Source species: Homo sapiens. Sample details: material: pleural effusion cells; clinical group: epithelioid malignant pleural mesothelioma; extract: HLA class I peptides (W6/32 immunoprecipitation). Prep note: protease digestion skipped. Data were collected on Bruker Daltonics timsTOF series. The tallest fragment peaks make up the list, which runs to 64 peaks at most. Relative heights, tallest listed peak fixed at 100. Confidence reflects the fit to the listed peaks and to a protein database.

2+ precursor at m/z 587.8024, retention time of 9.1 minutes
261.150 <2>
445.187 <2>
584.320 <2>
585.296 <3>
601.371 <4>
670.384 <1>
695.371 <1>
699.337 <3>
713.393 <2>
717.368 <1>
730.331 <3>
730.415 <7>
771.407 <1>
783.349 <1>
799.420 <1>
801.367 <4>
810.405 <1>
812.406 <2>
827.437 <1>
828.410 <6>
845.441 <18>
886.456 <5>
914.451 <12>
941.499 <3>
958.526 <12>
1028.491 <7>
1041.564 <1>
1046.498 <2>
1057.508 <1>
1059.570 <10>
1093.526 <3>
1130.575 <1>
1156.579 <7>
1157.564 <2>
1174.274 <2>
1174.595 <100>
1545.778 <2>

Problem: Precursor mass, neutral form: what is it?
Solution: 1173.590 Da, i.e. (m/z − 1.00728) × 2.

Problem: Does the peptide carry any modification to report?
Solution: No.

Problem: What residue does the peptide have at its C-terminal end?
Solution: Lysine, K.

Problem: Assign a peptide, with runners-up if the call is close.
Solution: DTIDERAINK
ID confidence: 99%

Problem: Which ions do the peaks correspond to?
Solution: 261.150 -> y2 | 445.187 -> b4 | 601.371 -> y5 | 713.393 -> y6-NH3 | 730.331 -> b6 | 730.415 -> y6 | 783.349 -> b7-H2O | 801.367 -> b7 | 827.437 -> y7-H2O | 828.410 -> y7-NH3 | 845.441 -> y7 | 886.456 -> a8 | 914.451 -> b8 | 941.499 -> y8-NH3 | 958.526 -> y8 | 1028.491 -> b9 | 1041.564 -> y9-H2O | 1059.570 -> y9 | 1174.595 -> p

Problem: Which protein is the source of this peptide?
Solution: Plastin-1 (PLS1, Q14651), residues 175 to 184 (shared; other genes: 1).

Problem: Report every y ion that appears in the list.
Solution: y2, y5, y6, y7, y8 and y9.